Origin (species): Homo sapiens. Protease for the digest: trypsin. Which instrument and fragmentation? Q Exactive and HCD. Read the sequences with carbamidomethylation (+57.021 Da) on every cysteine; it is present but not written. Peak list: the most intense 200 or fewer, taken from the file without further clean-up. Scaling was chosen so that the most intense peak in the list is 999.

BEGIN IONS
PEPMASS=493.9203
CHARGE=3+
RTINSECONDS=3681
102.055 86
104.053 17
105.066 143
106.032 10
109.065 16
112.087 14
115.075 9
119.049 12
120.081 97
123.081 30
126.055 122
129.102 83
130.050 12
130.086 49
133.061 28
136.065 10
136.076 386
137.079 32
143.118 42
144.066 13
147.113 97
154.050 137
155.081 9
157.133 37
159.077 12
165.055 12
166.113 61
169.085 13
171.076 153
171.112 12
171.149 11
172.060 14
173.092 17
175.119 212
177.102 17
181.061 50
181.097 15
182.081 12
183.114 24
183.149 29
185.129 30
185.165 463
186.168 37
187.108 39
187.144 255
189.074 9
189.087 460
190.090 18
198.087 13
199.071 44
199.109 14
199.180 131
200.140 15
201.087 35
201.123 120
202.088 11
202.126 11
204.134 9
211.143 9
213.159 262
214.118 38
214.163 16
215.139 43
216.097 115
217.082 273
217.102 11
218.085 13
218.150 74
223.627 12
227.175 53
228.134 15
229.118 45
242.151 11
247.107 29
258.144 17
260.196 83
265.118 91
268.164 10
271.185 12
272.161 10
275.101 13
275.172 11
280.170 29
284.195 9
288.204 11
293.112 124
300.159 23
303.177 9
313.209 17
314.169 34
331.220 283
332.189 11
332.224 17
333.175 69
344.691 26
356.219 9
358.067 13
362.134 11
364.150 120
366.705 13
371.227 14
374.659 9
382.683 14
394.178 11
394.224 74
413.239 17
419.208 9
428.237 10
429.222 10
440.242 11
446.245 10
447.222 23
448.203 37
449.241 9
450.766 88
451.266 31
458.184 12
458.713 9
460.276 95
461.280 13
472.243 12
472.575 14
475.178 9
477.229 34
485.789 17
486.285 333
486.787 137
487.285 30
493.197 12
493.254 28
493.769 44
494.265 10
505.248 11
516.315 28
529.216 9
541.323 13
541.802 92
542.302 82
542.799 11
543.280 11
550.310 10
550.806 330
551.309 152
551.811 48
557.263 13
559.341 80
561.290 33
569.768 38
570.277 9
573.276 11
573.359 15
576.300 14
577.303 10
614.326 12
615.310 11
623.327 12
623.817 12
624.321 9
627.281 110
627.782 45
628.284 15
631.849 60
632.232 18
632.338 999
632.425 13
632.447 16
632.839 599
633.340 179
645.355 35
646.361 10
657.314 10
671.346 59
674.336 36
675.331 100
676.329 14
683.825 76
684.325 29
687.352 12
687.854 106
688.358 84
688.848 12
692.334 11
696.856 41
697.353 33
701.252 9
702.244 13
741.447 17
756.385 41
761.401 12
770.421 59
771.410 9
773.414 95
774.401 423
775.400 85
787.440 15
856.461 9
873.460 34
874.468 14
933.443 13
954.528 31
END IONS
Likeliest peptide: SQ(+0.98)YEALVEIN(+0.98)RR, secure, 99%
Mods: deamidation on Q2 and deamidation on N10 | Formula: C63H102N18O23 | Precursor error: +1.7 ppm | Measured neutral mass: 1478.739 Da | Order taken from the database: none
Fragment ions:
y10++	632.34
y10++ 13C	632.84
int LV-CO	185.17
a2+	189.09
Y immonium	136.08
y8++	486.29
y9++	550.81
y2+	331.22
b2+	217.08
int LV	213.16
y1+	175.12
y10++ 13C2	633.34
y9++ 13C	551.31
y8++ 13C	486.79
int Q(+0.98)Y	293.11
int VE-CO	201.12
int YEA	364.15
y11-H2O++	687.85
y9-H2O++	541.80
int Q(+0.98)Y-CO	265.12
y7++	450.77
E immonium	102.06
y11-H2O++ 13C	688.36
y9-H2O++ 13C	542.30
y6++	394.22
y2++	166.11
y6-NH3+	770.42
y5-NH3+	671.35
y9++ 13C2	551.81
int VE	229.12
b2-H2O+	199.07
y11++	696.86
int AL-CO	157.13
int LV-CO 13C	186.17
int EA	201.09
int EAL	314.17
y11++ 13C	697.35
Y immonium 13C	137.08
y8-NH3+	954.53
y7++ 13C	451.27
y8++ 13C2	487.29
int AL	185.13
y4++	280.17
y5++	344.69
a2+ 13C	190.09
int EALV	413.24
y2-H2O+	313.21
int EA-CO	173.09
y2+ 13C	332.22
int LV 13C	214.16
y6+	787.44
R-NH3 immonium	112.09
b2+ 13C	218.09
y4-H2O+	541.32
y10-H2O++	623.33
y3++	223.63
y9-H2O++ 13C2	542.80
int VE-CO 13C	202.13
b3-H2O+	362.13
y3-H2O+	428.24
y3+	446.25
y3-NH3+	429.22
int ALV	284.20